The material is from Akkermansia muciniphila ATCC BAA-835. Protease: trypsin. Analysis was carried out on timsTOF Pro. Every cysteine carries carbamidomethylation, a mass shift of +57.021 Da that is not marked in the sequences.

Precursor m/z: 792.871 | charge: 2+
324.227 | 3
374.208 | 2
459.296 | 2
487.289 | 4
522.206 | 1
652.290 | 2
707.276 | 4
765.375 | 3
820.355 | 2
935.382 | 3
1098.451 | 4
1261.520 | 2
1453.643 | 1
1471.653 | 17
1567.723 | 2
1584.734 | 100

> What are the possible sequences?
1. LPLYYDLGEEGCR - 0.99

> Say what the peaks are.
mz,ion
707.276,y6
820.355,y7
935.382,y8
1098.451,y9
1261.520,y10
1471.653,y12
324.227,b3
487.289,b4
765.375,b6
1453.643,y12-H2O
459.296,a4
1584.734,p
374.208,internal-PLY

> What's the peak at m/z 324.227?
At m/z 324.227 the ion is b3, which denotes the first 3 residues (LPL), charge 1+.

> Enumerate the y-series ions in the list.
y6, y7, y8, y9, y10 and y12.

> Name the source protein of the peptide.
TDP-4-keto-6-deoxy-D-glucose transaminase (Amuc_0501, B2UNW9), residues 353 to 365.

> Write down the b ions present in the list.
b3, b4 and b6.